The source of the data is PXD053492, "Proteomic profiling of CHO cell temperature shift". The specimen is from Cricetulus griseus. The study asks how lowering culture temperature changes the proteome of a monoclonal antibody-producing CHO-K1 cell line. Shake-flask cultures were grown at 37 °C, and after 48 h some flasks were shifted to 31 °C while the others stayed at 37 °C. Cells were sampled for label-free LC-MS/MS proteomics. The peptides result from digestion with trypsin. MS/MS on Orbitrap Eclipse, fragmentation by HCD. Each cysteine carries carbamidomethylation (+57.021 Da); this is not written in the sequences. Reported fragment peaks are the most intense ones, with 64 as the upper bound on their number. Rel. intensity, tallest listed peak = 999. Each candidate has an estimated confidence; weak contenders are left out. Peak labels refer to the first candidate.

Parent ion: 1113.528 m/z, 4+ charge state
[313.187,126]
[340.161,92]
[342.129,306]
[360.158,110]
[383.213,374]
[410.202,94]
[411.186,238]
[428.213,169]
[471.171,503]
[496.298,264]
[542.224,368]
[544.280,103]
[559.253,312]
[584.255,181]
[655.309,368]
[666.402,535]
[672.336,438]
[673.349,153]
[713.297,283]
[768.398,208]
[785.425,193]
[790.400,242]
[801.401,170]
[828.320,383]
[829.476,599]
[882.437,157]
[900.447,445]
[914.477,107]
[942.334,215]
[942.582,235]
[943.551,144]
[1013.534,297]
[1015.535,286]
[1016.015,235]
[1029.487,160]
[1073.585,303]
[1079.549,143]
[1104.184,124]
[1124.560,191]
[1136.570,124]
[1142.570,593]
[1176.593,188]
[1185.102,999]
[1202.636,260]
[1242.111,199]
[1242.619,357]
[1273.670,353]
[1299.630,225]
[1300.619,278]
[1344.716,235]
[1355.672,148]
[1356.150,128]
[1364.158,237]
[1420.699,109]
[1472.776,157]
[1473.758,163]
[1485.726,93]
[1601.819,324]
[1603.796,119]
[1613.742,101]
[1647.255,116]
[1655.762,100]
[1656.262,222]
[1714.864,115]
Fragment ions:
- y21^2, 1185.102
- y7, 829.476
- y6, 666.402
- y3, 383.213
- b5, 542.224
- b6, 655.309
- y22^2 isotope, 1242.619
- y11, 1273.670
- y14, 1601.819
- y9, 1073.585
- y18^2, 1015.535
- y4, 496.298
- y10, 1202.636
- y21^3, 790.400
- b4, 411.186
- y24^2, 1364.158
- y12, 1344.716
- y23^2, 1299.630
- b7, 768.398
- y22^2, 1242.111
- y21-17^2, 1176.593
- y14^2, 801.401
- y13, 1472.776
- y19^2, 1079.549
- y20^2, 1136.570
- y15, 1714.864
- LDM internal, 360.158
- y25^2, 1420.699
- y16^2, 914.477
- PNQ internal, 340.161
Putative peptide: [-17.0265]-QALDMILDLEP[+15.9949]DEELEDNPNQSDLIEQAAEMLYGLIHAR (0.75) or [-17.0265]-QALDM[+15.9949]ILDLEPDEELEDNPNQSDLIEQAAEMLYGLIHAR (0.20)
Observed mass: 4450.083 Da